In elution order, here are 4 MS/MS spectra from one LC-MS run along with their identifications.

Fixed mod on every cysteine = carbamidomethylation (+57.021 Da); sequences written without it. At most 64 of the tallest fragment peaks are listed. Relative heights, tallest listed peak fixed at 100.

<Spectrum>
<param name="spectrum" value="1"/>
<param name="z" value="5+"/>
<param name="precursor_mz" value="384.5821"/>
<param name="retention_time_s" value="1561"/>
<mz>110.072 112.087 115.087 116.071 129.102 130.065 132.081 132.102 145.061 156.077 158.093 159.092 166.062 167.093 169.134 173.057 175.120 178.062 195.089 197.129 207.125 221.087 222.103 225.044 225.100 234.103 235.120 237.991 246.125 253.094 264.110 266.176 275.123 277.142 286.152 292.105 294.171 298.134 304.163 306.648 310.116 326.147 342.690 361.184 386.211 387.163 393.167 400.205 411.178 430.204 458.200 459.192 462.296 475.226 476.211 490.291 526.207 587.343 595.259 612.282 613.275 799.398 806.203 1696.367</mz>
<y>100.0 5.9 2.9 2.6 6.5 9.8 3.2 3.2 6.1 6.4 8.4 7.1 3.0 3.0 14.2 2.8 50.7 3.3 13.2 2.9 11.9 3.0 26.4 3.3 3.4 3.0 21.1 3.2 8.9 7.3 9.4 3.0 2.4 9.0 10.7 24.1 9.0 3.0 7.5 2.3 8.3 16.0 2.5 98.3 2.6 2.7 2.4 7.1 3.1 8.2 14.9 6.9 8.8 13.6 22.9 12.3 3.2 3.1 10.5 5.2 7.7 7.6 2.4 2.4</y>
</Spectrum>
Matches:
* DGHHRPVPHSWHN(deam)GER (0.98)
Bonds covered: 8 of 15 | Organism: Homo sapiens
Labelled peaks: immonium H (110.072), immonium R-NH3 (112.087), a2 (145.061), y1-NH3 (158.093), immonium W (159.092), GH-CO internal (167.093), PV-CO internal (169.134), b2 (173.057), y1 (175.120), GH internal (195.089), PV internal (197.129), PH-CO internal (207.125), HS internal (225.100), PH internal (235.120), HN(deam) internal (253.094), y2-H2O (286.152), b3-H2O (292.105), HR internal (294.171), y5-H2O(2+) (298.134), y2 (304.163), b3 (310.116), y3 (361.184), HSW-H2O internal (393.167), b7(2+) (400.205), HSW internal (411.178), y4-H2O (458.200), y4 (476.211), HRPV internal (490.291), SWHN(deam) internal (526.207), y5-H2O (595.259), y5 (613.275), b7 (799.398)

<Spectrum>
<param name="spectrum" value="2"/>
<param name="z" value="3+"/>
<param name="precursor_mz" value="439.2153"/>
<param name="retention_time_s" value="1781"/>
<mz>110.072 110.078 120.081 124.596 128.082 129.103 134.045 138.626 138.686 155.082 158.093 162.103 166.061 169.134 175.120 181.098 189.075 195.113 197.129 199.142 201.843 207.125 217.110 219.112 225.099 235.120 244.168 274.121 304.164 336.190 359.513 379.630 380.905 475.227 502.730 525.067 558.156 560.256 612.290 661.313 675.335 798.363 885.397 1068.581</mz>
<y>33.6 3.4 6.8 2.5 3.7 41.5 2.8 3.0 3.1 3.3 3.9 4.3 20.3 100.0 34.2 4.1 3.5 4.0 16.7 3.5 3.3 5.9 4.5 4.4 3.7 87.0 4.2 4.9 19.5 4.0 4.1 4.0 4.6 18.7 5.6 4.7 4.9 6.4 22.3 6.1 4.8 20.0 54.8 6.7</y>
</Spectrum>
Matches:
* PVPHSWHNGER (0.99)
Bonds covered: 8 of 10 | Organism: Homo sapiens
Labelled peaks: immonium H (110.072), y1-NH3 (158.093), a2 (169.134), y1 (175.120), y3(2+) (181.098), b2 (197.129), PH-CO internal (207.125), HS internal (225.099), PH internal (235.120), SW internal (274.121), y2 (304.164), y4 (475.227), y8-H2O(2+) (502.730), y9(2+) (560.256), y5 (612.290), y6 (798.363), y7 (885.397)

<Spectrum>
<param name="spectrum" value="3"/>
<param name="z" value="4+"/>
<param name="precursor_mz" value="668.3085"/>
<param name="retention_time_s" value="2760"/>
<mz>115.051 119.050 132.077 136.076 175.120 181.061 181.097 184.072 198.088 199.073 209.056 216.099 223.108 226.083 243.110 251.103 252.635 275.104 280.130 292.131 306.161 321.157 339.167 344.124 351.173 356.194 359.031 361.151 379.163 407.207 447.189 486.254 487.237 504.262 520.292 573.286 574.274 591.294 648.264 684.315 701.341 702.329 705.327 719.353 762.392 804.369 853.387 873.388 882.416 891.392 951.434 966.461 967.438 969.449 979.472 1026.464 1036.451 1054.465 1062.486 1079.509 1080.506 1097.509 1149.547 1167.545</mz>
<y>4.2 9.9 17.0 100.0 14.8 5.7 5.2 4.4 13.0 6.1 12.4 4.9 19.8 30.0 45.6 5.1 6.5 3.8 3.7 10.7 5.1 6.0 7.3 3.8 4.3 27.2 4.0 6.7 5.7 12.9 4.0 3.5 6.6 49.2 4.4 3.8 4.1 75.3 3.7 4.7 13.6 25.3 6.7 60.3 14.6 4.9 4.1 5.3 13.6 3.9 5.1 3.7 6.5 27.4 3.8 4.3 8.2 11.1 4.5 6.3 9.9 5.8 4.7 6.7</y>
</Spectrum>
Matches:
* NQLYSRPGYENSYQSYQSPTMR with an M+1 precursor (0.90)
Bonds covered: 13 of 21 | Organism: Homo sapiens
Labelled peaks: immonium Y (136.076), y1 (175.120), QS-H2O internal (198.088), QS internal (216.099), YS-CO internal (223.108), b2-NH3 (226.083), b2 (243.110), YS internal (251.103), y4(2+) (252.635), YQ internal (292.131), y2 (306.161), b3-NH3 (339.167), y6-H2O(2+) (351.173), b3 (356.194), SYQ-H2O internal (361.151), SYQ internal (379.163), y3 (407.207), PGYE internal (447.189), y4-H2O (486.254), y4-NH3 (487.237), y4 (504.262), LYSR internal (520.292), y5-H2O (573.286), y5 (591.294), PGYENS internal (648.264), y6-H2O (701.341), y6-NH3 (702.329), b12(2+) (705.327), y6 (719.353), b6 (762.392), y7 (882.416), y8-H2O (951.434), y8 (969.449), y9 (1097.509)

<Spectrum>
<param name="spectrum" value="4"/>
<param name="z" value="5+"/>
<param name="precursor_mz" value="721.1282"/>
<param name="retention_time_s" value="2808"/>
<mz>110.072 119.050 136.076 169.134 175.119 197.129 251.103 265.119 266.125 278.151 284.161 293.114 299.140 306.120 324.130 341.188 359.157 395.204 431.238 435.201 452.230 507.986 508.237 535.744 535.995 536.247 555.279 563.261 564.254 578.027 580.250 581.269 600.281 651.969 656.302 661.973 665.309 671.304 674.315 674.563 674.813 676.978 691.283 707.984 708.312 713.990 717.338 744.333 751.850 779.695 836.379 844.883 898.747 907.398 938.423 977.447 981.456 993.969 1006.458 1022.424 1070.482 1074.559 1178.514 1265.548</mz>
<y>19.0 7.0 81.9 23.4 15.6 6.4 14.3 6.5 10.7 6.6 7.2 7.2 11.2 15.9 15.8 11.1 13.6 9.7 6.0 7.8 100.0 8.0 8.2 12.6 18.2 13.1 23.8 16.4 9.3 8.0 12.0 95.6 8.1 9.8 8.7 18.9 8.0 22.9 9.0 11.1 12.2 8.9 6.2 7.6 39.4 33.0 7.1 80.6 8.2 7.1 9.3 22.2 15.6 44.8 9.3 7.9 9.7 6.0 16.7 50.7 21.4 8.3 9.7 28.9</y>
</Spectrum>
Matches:
* ADHQQQPHYASRPGDWHQPVSGVDYYEGGYR with an M+1 precursor (0.90)
Bonds covered: 15 of 30 | Organism: Homo sapiens
Labelled peaks: immonium H (110.072), immonium Y (136.076), PV-CO internal (169.134), y1 (175.119), PV internal (197.129), YE-CO internal (265.119), HQ internal (266.125), PVS internal (284.161), YE internal (293.114), b3-H2O (306.120), b3 (324.130), SGVD internal (359.157), y3 (395.204), y4-NH3 (435.201), y4 (452.230), PVSGVD internal (555.279), y5-H2O (563.261), b5 (580.250), y5 (581.269), y28(5+) (656.302), b17(3+) (671.304), b6-NH3 (691.283), b6 (708.312), b18(3+) (713.990), y6 (744.333), b15(2+) (844.883), b24(3+) (898.747), y7 (907.398), b17(2+) (1006.458), y8 (1022.424), b18(2+) (1070.482), y10 (1178.514), y11 (1265.548)

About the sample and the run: Species: Homo sapiens. Peptides were produced with trypsin as the protease. Fragmentation technique: HCD.